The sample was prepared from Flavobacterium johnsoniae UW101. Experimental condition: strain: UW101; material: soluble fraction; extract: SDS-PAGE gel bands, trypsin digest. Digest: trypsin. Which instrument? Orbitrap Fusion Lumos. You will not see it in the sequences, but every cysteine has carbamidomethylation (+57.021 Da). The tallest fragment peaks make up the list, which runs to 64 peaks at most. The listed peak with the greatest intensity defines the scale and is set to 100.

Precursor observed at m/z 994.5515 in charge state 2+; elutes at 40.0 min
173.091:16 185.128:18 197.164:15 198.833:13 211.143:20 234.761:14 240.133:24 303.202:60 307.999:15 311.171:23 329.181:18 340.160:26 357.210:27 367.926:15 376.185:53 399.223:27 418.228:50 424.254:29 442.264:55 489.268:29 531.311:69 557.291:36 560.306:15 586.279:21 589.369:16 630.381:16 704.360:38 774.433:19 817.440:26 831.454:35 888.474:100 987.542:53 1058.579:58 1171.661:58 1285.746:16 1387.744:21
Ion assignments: 303.20 [y3 +GVK] | 418.23 [y4 +D] | 531.31 [y5 +I] | 630.38 [y6 +V] | 774.43 [y8 +GS] | 831.45 [y9 +G] | 888.47 [y10 +G] | 987.54 [y11 +V] | 1058.58 [y12 +A] | 1171.66 [y13 +L] | 329.18 [b3 +AEK] | 442.26 [b4 +I] | 557.29 [b5 +D] | 704.36 [b6 +F] | 817.44 [b7 +I] | 311.17 [b3-H2O] | 424.25 [b4-H2O] | 173.09 [a2] | 185.13 [int LA] | 357.21 [int KID] | 376.19 [int IDF] | 489.27 [int IDFI]
Best hit: AEKIDFILAVGGGSVIDGVK
Confidence in the match: 0.99
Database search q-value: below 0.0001
Species: Flavobacterium johnsoniae
Neutral mass: 1987.088 Da